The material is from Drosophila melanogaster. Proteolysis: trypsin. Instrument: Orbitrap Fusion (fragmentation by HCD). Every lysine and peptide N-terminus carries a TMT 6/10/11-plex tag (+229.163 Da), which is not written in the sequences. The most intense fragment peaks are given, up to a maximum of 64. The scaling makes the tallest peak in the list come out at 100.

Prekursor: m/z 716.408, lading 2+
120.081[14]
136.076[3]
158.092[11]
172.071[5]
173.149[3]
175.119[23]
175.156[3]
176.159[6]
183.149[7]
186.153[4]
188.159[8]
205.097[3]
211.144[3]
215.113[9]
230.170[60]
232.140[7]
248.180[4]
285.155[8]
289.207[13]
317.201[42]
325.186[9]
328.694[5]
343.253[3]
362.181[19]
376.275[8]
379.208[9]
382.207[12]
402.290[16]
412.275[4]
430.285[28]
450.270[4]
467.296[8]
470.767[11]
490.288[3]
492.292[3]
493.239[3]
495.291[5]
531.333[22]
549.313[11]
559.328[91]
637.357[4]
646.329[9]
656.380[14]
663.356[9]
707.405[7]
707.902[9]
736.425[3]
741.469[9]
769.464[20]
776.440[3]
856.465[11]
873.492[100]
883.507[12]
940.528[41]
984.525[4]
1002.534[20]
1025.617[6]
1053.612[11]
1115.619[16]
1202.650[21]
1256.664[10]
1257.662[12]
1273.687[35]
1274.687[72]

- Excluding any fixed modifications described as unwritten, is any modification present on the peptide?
  No, there is none to report.

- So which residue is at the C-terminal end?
  R, that is, arginine.

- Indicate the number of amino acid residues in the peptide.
  It contains 11 residues.

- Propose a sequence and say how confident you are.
  SLEPINGIFGR (0.99)

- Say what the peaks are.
  175.119: y1 +R, 232.140: y2 +G, 379.208: y3 +F, 492.292: y4 +I, 549.313: y5 +G, 663.356: y6 +N, 776.440: y7 +I, 873.492: y8 +P, 1002.534: y9 +E, 1115.619: y10 +L, 317.201: b1 +S, 430.285: b2 +L, 559.328: b3 +E, 656.380: b4 +P, 769.464: b5 +I, 883.507: b6 +N, 940.528: b7 +G, 1053.612: b8 +I, 158.092: y1-NH3, 215.113: y2-NH3, 362.181: y3-NH3, 646.329: y6-NH3, 856.465: y8-NH3, 984.525: y9-H2O, 412.275: b2-H2O, 289.207: a1, 402.290: a2, 531.333: a3, 741.469: a5, 1025.617: a8, 707.405: parent-H2O++, 707.902: parent-NH3++, 172.071: int. NG, 183.149: int. PI-CO, 205.097: int. FG, 211.144: int. PI, 285.155: int. ING, 325.186: int. PIN, 382.207: int. PING, 495.291: int. PINGI, 120.081: immonium F, 230.170: cleaved tag

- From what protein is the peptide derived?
  LD34147p (Dmel\CG5080, Q7K3E2), residues 79 to 89.

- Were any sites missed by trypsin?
  The peptide contains none.

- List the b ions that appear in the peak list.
  b1, b2, b3, b4, b5, b6, b7 and b8.